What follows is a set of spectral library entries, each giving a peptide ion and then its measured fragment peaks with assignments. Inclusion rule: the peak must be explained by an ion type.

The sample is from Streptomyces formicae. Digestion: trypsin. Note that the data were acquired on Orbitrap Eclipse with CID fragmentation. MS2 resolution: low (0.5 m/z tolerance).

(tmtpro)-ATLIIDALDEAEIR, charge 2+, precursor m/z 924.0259
	288.17 (rel. int. 18) "y2"
	348.22 (rel. int. 5) "a1"
	376.25 (rel. int. 32) "b1"
	477.30 (rel. int. 25) "b2"
	488.30 (rel. int. 24) "y4"
	562.45 (rel. int. 6) "a3"
	572.43 (rel. int. 13) "b3-H2O"
	590.45 (rel. int. 43) "b3"
	599.36 (rel. int. 9) "y5-H2O"
	617.30 (rel. int. 100) "y5"
	675.51 (rel. int. 5) "a4"
	703.49 (rel. int. 70) "b4"
	704.51 (rel. int. 5) "b4 isotope"
	732.40 (rel. int. 15) "y6"
	816.58 (rel. int. 40) "b5"
	845.40 (rel. int. 11) "y7"
	915.08 (rel. int. 19) "precursor-H2O^2"
	916.51 (rel. int. 71) "y8"
	931.57 (rel. int. 56) "b6"
	932.44 (rel. int. 7) "b6 isotope"
	1002.64 (rel. int. 23) "b7"
	1031.54 (rel. int. 43) "y9"
	1032.38 (rel. int. 5) "y9 isotope"
	1115.77 (rel. int. 20) "b8"
	1144.61 (rel. int. 72) "y10"
	1145.56 (rel. int. 11) "y10 isotope"
	1212.66 (rel. int. 5) "b9-H2O"
	1230.75 (rel. int. 89) "b9"
	1231.72 (rel. int. 7) "b9 isotope"
	1257.68 (rel. int. 57) "y11"
	1258.68 (rel. int. 8) "y11 isotope"
	1359.78 (rel. int. 28) "b10"
	1370.81 (rel. int. 36) "y12"
	1371.81 (rel. int. 6) "y12 isotope"
	1430.82 (rel. int. 11) "b11"
	1471.84 (rel. int. 73) "y13"
	1472.82 (rel. int. 10) "y13 isotope"
	1542.87 (rel. int. 12) "b12-NH3"
	1559.93 (rel. int. 40) "b12"
	1672.96 (rel. int. 14) "b13"
	1673.95 (rel. int. 6) "b13 isotope"
ID confidence: 99%